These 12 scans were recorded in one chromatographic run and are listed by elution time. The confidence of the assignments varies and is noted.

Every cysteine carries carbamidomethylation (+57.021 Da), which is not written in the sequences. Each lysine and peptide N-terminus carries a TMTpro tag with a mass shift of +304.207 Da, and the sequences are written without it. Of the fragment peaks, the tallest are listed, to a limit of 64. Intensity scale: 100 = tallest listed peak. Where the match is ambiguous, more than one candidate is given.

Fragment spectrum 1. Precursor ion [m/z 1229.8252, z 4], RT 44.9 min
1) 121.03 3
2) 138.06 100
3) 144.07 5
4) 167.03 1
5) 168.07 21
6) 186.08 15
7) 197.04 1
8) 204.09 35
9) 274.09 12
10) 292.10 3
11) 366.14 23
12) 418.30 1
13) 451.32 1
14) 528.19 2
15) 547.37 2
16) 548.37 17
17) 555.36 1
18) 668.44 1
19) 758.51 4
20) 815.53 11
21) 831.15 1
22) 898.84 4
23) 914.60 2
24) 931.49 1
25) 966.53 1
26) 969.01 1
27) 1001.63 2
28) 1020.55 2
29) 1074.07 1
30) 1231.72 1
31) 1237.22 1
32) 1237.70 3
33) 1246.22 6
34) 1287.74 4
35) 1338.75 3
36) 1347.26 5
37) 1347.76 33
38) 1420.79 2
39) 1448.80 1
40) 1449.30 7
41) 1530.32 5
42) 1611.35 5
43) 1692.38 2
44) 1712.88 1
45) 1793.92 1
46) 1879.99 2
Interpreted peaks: y1 = 451.32, y2 = 548.37, y4 = 758.51, y5 = 815.53, y6 = 914.60, y7 = 1001.63, y9 = 1231.72, b1 = 418.30, b2 = 555.36, b3 = 668.44, ox HexNAc fragment = 138.06, ox HexNAc fragment = 144.07, ox HexNAc-2H2O = 168.07, ox HexNAc-H2O = 186.08, ox HexNAc = 204.09, ox NeuAc-H2O = 274.09, ox NeuAc = 292.10, ox HexHexNAc = 366.14, ox Hex2HexNAc = 528.19, Y0+++ = 831.15, Y1+++ = 898.84, Y2+++ = 966.53, Y3+++ = 1020.55, Y0++ = 1246.22, Y1++ = 1347.76, Y1+Fuc++ = 1420.79, Y2++ = 1449.30, Y3++ = 1530.32, Y4++ = 1611.35, Y5++ = 1692.38
Shortlist:
- LHINHNN[Glycan:HexNAc5Hex6Fuc1NeuAc1]LTESVGPLPK	90%
Calculated monoisotopic mass: 4915.2875 Da
Mass error: -3.2 ppm
Cleavages seen: 10 of 16
Protein's organism: Homo sapiens
Observed mass: 4915.272 Da
Order not shown by the fragments: N4-L8, T9-E10, P14-L15

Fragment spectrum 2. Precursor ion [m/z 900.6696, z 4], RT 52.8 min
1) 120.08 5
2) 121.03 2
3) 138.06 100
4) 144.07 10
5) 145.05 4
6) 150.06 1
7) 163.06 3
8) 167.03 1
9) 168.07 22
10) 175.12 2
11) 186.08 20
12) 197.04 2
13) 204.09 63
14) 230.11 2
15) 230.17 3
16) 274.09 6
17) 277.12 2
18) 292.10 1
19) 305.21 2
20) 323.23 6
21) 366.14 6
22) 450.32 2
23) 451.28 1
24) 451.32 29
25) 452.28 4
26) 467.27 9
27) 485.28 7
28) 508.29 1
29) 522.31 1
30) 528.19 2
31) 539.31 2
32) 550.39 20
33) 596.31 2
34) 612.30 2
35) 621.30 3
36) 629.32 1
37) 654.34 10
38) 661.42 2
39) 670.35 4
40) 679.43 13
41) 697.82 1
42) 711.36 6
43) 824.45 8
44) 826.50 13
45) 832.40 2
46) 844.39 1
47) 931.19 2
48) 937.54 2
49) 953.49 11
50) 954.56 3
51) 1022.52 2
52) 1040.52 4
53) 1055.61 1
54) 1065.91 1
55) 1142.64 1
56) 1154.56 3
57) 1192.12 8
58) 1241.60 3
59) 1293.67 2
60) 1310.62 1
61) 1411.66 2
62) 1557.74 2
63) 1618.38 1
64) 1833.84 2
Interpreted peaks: y1 = 451.32, y2 = 550.39, y3 = 679.43, y4 = 826.50, y5 = 954.56, y6 = 1055.61, y7 = 1142.64, b1 = 452.28, b2 = 539.31, b3 = 654.34, b4 = 711.36, b5 = 824.45, b6 = 953.49, b7 = 1040.52, b8 = 1154.56, b9 = 1241.60, b12 = 1557.74, b14 = 1833.84, y3-H2O = 661.42, y5-NH3 = 937.54, b7-H2O = 1022.52, b10-H2O = 1310.62, b11-H2O = 1411.66, ox HexNAc fragment = 138.06, ox HexNAc fragment = 144.07, ox HexNAc-2H2O = 168.07, ox HexNAc-H2O = 186.08, ox HexNAc = 204.09, ox HexHexNAc = 366.14, ox Hex2HexNAc = 528.19, Y0++ = 1192.12, Y1++ = 1293.67, internal-TQ = 230.11, internal-FE = 277.12, Imm-F = 120.08, intact tag = 305.21
Shortlist:
- FSDGLESNSSTQFEVK carrying about 1216 Da of N-glycan of unsettled composition	90%
Observed mass: 3598.649 Da

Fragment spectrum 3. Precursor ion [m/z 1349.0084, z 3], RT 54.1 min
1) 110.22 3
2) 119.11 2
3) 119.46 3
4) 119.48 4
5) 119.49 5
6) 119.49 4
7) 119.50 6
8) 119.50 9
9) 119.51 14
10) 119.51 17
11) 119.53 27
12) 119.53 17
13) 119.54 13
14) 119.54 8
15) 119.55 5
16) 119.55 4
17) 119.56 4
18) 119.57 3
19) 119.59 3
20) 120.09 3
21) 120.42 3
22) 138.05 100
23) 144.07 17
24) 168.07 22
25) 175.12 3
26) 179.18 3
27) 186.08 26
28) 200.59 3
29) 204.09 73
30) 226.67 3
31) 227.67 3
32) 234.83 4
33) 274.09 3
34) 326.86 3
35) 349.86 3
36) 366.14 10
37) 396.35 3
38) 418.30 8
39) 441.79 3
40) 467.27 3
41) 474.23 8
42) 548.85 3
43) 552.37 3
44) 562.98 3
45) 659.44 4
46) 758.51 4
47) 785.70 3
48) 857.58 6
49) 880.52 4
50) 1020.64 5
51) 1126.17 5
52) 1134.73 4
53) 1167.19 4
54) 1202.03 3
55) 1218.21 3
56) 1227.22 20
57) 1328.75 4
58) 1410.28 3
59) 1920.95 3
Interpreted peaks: y2 = 552.37, b1 = 418.30, b3 = 659.44, b4 = 758.51, b5 = 857.58, b6 = 1020.64, ox HexNAc fragment = 138.05, ox HexNAc fragment = 144.07, ox HexNAc-2H2O = 168.07, ox HexNAc-H2O = 186.08, ox HexNAc = 204.09, ox HexHexNAc = 366.14, Y1++ = 1227.22, Y2++ = 1328.75
Shortlist:
- LLQVVYLHSNNITK with an N-glycan of about 1794 Da, composition not settled, taking the precursor as the M+1 isotope peak	90%
Observed mass: 4044.003 Da

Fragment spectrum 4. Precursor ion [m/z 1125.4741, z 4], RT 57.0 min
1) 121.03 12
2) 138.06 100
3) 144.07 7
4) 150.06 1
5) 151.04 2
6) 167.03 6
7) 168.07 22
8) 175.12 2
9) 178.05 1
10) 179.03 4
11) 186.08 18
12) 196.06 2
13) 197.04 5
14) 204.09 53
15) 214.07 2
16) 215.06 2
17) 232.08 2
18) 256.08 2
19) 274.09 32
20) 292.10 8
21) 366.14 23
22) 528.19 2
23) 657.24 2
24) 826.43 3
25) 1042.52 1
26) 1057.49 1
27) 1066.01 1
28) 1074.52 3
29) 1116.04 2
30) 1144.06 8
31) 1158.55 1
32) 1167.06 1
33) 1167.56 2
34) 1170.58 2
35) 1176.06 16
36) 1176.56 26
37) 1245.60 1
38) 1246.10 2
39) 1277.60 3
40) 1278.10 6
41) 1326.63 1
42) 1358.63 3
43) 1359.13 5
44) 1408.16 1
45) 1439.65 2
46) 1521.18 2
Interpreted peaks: y1 = 175.12, b5 = 826.43, b7 = 1057.49, b8 = 1170.58, y9-NH3 = 1074.52, ox HexNAc fragment = 138.06, ox HexNAc fragment = 144.07, ox HexNAc-2H2O = 168.07, ox HexNAc-H2O = 186.08, ox HexNAc = 204.09, ox HexHexNAc = 366.14, ox Hex2HexNAc = 528.19, Y1++ = 1176.06, Y2++ = 1277.60, Y3++ = 1358.63, Y4++ = 1439.65, Y1++ isotope = 1176.56, Y2++ isotope = 1278.10, Y3++ isotope = 1359.13
Shortlist:
- GTFTDCALANM[Oxidation]TEQIR plus an N-glycan near 2351 Da; its composition is open	90%
Observed mass: 4497.867 Da

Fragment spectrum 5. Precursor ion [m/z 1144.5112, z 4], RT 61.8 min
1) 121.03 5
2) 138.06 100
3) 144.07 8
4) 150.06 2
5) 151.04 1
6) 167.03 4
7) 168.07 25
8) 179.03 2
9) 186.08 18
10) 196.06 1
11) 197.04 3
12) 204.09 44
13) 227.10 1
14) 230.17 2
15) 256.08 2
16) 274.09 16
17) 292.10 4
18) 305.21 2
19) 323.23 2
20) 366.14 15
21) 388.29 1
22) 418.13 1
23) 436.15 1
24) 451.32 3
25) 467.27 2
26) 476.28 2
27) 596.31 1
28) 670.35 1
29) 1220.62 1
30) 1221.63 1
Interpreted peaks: none made
Shortlist: unidentified
Observed mass: 4574.016 Da

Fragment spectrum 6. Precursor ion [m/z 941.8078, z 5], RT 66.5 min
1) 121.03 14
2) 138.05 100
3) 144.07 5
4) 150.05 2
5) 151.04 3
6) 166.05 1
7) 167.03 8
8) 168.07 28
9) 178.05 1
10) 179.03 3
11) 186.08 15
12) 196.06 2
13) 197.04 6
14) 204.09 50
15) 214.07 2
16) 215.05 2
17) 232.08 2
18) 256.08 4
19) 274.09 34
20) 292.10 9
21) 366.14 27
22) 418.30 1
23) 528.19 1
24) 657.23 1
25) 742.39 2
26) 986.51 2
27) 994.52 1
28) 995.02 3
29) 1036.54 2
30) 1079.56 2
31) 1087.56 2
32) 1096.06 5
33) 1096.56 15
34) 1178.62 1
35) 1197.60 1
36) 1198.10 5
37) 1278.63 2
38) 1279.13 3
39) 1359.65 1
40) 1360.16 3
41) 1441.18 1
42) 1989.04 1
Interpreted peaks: none made
Shortlist: no peptide assigned
Observed mass: 4704.003 Da

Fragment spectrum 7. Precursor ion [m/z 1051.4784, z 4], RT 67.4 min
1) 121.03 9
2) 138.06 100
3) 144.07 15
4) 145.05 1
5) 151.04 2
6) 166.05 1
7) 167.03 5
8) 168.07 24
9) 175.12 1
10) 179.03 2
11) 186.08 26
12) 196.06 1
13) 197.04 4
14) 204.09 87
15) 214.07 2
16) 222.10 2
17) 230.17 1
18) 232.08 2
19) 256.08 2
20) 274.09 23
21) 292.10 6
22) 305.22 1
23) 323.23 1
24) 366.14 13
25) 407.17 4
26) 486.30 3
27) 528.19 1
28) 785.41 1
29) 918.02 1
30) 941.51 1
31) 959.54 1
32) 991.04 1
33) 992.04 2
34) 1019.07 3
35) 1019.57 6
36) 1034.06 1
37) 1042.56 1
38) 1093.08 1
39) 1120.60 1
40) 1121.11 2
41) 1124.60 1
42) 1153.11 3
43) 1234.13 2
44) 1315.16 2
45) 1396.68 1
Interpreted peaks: none made
Shortlist: no peptide assigned
Observed mass: 4201.884 Da

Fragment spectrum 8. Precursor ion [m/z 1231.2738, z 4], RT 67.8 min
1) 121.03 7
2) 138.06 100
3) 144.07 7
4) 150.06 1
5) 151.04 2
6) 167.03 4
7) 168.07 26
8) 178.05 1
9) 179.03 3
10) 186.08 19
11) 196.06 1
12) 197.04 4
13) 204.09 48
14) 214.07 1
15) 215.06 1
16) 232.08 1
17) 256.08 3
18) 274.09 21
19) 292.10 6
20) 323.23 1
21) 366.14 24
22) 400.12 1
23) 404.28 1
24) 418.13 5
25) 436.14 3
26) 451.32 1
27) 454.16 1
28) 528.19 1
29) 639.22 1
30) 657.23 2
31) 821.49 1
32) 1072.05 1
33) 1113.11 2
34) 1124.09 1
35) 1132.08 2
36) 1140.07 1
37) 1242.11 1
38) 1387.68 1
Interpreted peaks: none made
Shortlist: unidentified
Observed mass: 4921.066 Da

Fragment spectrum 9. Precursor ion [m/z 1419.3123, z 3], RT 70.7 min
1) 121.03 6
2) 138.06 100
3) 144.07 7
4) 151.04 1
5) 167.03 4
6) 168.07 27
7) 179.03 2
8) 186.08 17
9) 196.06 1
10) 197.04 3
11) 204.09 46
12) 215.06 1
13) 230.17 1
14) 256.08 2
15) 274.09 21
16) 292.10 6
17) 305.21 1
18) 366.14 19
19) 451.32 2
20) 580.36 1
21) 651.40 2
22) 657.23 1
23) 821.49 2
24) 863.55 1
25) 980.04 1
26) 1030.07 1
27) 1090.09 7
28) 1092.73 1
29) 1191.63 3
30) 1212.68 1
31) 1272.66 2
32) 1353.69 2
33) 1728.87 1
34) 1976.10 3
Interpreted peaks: y1 = 451.32, y2 = 580.36, y3 = 651.40, y5 = 863.55, y8 = 1212.68, ox HexNAc fragment = 138.06, ox HexNAc fragment = 144.07, ox HexNAc-2H2O = 168.07, ox HexNAc-H2O = 186.08, ox HexNAc = 204.09, ox NeuAc-H2O = 274.09, ox NeuAc = 292.10, ox HexHexNAc = 366.14, ox HexHexNAcNeuAc = 657.23, Y1++ = 1090.09, Y2++ = 1191.63, Y3++ = 1272.66, Y4++ = 1353.69, Y0 = 1976.10, intact tag = 305.21
Shortlist:
- N[Glycan:HexNAc5Hex6NeuAc1]MTLFSDLVAEK isolated at M+1	90%
Calculated monoisotopic mass: 4253.9038 Da
Cleavages seen: 5 of 11
Protein's organism: Homo sapiens
Observed mass: 4254.915 Da (M+1 peak)
Order not shown by the fragments: N1-L4, F5-D7, L8-V9

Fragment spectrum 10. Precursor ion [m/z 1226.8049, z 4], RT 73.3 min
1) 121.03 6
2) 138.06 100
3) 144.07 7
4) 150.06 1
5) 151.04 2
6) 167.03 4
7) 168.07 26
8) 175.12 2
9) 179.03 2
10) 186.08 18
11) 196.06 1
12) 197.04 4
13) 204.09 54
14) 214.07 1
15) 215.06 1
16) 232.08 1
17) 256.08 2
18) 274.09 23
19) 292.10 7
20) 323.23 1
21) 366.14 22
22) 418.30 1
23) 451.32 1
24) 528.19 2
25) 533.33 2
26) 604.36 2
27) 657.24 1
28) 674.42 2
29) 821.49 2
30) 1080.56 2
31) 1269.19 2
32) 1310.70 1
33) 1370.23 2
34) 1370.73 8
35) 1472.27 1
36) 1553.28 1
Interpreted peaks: none made
Shortlist: unidentified
Observed mass: 4903.190 Da

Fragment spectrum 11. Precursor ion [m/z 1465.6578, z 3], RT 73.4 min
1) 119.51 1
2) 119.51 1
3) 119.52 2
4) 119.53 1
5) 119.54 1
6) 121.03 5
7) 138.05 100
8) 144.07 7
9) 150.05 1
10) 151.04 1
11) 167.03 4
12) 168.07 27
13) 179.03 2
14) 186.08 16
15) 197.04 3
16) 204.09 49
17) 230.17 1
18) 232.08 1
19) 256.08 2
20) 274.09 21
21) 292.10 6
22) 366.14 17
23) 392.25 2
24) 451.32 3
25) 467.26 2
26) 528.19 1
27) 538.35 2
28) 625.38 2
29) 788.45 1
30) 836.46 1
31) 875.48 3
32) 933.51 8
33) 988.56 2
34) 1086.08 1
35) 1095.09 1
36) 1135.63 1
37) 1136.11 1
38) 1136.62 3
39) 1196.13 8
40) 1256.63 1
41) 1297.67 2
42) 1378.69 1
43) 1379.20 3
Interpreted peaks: y1 = 451.32, y2 = 538.35, y3 = 625.38, y4 = 788.45, y5 = 875.48, y6 = 988.56, y7 = 1135.63, ox HexNAc fragment = 138.05, ox HexNAc fragment = 144.07, ox HexNAc-2H2O = 168.07, ox HexNAc-H2O = 186.08, ox HexNAc = 204.09, ox NeuAc-H2O = 274.09, ox NeuAc = 292.10, ox HexHexNAc = 366.14, ox Hex2HexNAc = 528.19, Y1++ = 1196.13, Y2++ = 1297.67, Y3++ = 1378.69, Y3++ isotope = 1379.20
Shortlist:
- N[Glycan:HexNAc4Hex5NeuAc2]ETYQLFLSYSSK isolated at M+2	90%
Calculated monoisotopic mass: 4391.9433 Da
Cleavages seen: 7 of 12
Protein's organism: Homo sapiens
Observed mass: 4393.952 Da (M+2 peak)
Order not shown by the fragments: N1-L6

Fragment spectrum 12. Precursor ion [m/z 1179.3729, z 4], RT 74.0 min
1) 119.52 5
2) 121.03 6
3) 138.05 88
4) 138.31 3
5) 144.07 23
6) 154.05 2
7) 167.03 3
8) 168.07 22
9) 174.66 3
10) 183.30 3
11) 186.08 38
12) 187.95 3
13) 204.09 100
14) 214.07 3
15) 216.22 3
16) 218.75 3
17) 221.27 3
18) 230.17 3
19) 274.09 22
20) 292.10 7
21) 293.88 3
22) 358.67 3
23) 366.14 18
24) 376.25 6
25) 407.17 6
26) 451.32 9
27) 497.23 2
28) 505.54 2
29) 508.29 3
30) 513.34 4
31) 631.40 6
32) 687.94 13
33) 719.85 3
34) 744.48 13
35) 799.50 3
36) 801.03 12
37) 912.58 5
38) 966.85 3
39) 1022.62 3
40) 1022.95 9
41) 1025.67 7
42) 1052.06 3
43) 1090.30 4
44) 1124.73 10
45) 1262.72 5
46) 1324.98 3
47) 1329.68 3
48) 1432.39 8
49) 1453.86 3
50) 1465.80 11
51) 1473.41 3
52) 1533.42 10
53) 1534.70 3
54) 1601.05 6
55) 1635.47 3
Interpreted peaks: none made
Shortlist: no confident match
Observed mass: 4713.462 Da

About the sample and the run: Biological source: Homo sapiens. Glycoproteomic profiling of human aortic valve leaflets to study extracellular matrix and proteoglycan (hyalectan) remodeling in calcific aortic valve disease. Control valves from transplant donors were compared with noncalcified and calcified regions of diseased valves, multiplexed by TMTpro labelling with a pooled reference channel. Sample conditions: material: aortic valve leaflet; extract: guanidine HCl extract, glycopeptide enriched (HILIC-Z); multiplexed groups: control valve, noncalcified and calcified regions of diseased valve, pooled reference. Enzymatic digestion was performed using trypsin. Fragmentation by HCD; spectra measured on Orbitrap Ascend.